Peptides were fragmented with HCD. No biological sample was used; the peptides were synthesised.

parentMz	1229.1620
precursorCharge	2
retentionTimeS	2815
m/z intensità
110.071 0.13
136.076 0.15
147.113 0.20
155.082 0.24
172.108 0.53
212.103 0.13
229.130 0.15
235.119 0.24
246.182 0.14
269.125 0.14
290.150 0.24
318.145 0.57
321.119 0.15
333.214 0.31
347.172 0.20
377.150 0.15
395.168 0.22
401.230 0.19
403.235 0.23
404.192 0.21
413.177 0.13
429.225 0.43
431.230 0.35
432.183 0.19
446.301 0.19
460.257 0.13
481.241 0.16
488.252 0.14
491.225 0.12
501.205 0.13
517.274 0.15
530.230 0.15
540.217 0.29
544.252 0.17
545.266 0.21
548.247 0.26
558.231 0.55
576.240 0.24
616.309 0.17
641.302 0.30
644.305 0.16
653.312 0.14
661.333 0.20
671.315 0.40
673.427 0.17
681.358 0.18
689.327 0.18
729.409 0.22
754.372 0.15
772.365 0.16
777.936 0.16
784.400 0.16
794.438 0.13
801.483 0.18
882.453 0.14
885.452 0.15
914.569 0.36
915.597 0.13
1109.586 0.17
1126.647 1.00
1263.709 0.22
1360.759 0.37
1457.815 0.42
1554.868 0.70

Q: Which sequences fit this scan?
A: GSGGPGYLLTPPPHPDLGAGGLLSVK
Chance of being right: 99%

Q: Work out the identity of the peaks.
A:
1126.647,y12
1554.868,y16
318.145,PGY internal
558.231,b7-H2O
429.225,PPPH internal
1457.815,y15
671.315,b8-H2O
1360.759,y14
914.569,y10
431.230,PGYL internal
333.214,y3
641.302,PPPHPD internal
548.247,a7
576.240,b7
235.119,PH internal
155.082,GP internal
395.168,b6-H2O
729.409,y15 2+
1263.709,y13
147.113,y1
661.333,a8
446.301,y4
801.483,y9
689.327,b8
673.427,y7
544.252,PPHPD internal
777.936,y16 2+
784.400,b9-H2O
136.076,imm. Y
885.452,b10-H2O
269.125,GGPG internal
246.182,y2
413.177,b6
110.071,imm. H
212.103,GGP internal

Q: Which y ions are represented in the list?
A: y1, y2, y3, y4, y7, y9, y10, y12, y13, y14, y15 and y16.

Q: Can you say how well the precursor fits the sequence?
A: m/z (calc) = 1229.1605; error = +1.3 ppm.

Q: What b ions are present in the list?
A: b6, b7 and b8.

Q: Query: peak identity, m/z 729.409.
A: The annotation at m/z 729.409 is y15 2+, which stands for the last 15 residues (PPHPDLGAGGLLSVK), charge 2+.